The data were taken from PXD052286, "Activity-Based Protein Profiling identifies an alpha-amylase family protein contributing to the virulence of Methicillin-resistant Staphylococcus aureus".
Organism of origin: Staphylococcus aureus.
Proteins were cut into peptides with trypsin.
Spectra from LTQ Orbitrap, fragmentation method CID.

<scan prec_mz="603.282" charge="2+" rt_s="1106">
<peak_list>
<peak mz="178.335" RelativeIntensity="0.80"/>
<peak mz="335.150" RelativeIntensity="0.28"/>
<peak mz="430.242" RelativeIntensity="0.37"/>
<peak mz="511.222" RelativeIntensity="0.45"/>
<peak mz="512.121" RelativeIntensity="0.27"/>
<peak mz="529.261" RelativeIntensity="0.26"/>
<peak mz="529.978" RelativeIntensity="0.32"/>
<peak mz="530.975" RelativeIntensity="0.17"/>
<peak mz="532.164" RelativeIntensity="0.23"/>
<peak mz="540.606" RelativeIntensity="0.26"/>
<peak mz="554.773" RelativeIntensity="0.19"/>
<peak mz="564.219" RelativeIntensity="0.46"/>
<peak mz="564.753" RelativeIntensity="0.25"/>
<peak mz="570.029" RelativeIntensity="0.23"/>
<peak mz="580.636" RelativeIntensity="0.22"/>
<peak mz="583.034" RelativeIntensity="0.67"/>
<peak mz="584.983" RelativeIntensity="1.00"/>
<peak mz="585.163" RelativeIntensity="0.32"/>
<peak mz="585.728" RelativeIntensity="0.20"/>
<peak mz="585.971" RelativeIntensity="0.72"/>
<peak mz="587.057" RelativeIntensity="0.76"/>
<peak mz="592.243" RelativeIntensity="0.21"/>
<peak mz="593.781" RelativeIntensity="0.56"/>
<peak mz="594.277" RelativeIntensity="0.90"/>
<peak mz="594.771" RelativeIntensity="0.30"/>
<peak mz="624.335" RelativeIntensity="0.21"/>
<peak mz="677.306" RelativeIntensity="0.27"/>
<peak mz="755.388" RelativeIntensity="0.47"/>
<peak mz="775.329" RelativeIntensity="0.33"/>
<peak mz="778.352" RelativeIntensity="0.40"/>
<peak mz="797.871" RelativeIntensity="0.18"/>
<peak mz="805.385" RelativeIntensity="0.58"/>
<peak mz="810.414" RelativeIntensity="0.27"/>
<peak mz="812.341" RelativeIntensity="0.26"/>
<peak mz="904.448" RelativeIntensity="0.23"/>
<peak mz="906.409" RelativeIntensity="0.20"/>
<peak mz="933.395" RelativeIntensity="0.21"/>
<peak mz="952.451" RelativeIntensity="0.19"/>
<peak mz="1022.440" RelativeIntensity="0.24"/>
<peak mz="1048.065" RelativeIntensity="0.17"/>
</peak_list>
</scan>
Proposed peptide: AIDGATLNDC[+57.0215]R
Estimated confidence: confident, 99%
Formula: C47H80N16O19S
Calculated monoisotopic mass: 1204.5506 Da
Share of listed intensity explained: 25%
Bond coverage: 6 of 10
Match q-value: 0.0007
Source protein: Putative 3-methyladenine DNA glycosylase (SAV2344, P65414)
Location: 133-143
Species: Staphylococcus aureus
Neutral mass: 1204.549 Da
Residues the ladder does not order: A1-I2, G4-A5, N8-D9, C10-R11
Peak assignments:
| m/z | ion |
|---|---|
| 335.150 | y2 |
| 511.222 | y9^2+ |
| 529.261 | b6 |
| 564.219 | y4 |
| 594.277 | precursor-H2O^2+ |
| 594.771 | precursor-NH3^2+ |
| 624.335 | b7-H2O |
| 677.306 | y5 |
| 778.352 | y6 |
| 906.409 | y8 |